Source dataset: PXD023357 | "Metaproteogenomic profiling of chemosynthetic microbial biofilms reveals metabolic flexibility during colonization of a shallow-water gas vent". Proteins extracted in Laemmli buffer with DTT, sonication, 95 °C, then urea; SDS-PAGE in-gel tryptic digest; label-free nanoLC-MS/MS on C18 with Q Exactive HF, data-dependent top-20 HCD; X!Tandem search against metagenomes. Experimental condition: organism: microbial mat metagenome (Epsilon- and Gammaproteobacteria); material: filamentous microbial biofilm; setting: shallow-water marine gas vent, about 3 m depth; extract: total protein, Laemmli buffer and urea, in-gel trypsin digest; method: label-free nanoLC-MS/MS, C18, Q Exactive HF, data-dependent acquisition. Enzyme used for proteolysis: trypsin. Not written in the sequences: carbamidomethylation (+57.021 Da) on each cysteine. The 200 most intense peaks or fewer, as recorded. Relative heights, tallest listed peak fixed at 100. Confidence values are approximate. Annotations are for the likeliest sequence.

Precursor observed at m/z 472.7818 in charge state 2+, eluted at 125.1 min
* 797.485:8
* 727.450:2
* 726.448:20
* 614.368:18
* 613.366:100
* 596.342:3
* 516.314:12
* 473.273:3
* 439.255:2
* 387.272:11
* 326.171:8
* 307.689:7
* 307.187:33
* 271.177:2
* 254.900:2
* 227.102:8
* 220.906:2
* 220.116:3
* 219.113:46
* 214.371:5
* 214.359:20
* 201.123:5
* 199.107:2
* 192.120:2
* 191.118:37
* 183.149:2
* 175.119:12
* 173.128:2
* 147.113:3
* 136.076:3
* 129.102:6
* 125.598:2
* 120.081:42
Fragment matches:
175.119	y1+ +R
387.272	y3+ +VI
516.314	y4+ +E
613.366	y5+ +P
307.187	y5++
726.448	y6+ +L
797.485	y7+ +A
219.113	b2+ +FA
271.177	y2-NH3+
596.342	y5-NH3+
191.118	a2+
199.107	internal PE-CO
227.102	internal PE
326.171	internal PEV
439.255	internal LPEV
120.081	imm(F)
192.120	a2+ 13C
220.116	b2+ 13C
307.689	y5++ 13C
614.368	y5+ 13C
727.450	y6+ 13C
Ranking: {"FALPEVIR": "50%", "FALPEVLR": "50%"}
Leucine and isoleucine cannot be told apart here.
Precursor neutral mass: 943.549 Da